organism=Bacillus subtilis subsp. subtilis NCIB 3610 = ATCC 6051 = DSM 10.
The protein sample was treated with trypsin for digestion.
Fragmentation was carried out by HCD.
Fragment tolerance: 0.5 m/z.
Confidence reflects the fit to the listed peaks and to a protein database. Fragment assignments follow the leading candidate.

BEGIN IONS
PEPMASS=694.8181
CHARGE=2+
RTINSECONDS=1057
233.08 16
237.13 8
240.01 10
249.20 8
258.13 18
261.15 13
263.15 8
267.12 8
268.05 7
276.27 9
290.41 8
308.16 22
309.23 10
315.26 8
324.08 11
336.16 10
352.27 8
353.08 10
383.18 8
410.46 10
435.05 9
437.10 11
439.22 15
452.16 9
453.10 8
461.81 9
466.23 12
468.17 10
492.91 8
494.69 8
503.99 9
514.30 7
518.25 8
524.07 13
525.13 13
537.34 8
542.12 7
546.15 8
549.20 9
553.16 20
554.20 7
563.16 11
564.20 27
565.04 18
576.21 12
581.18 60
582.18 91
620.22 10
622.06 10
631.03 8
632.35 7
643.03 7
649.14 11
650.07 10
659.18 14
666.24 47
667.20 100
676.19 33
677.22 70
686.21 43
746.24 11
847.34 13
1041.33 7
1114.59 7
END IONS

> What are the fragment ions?
233.08 [a2], 258.13 [y2-H2O], 261.15 [b2], 276.27 [y2], 439.22 [y3], 492.91 [y8++], 514.30 [a5], 524.07 [b5-H2O], 542.12 [b5], 576.21 [y4], 643.03 [b6], 686.21 [prec-H2O++], 746.24 [y6], 847.34 [y7], 1041.33 [y9]

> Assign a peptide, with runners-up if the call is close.
MESGHTGLHYEK [very strong, 99%]

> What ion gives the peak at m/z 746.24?
The peak at m/z 746.24 belongs to y6, i.e. the last 6 residues (GLHYEK), charge 1+.

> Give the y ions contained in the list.
y2, y3, y4, y6, y7, y8 and y9.

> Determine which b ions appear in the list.
b2, b5 and b6.

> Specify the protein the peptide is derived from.
Sensor histidine kinase ResE (resE, P35164), residues 428 to 439.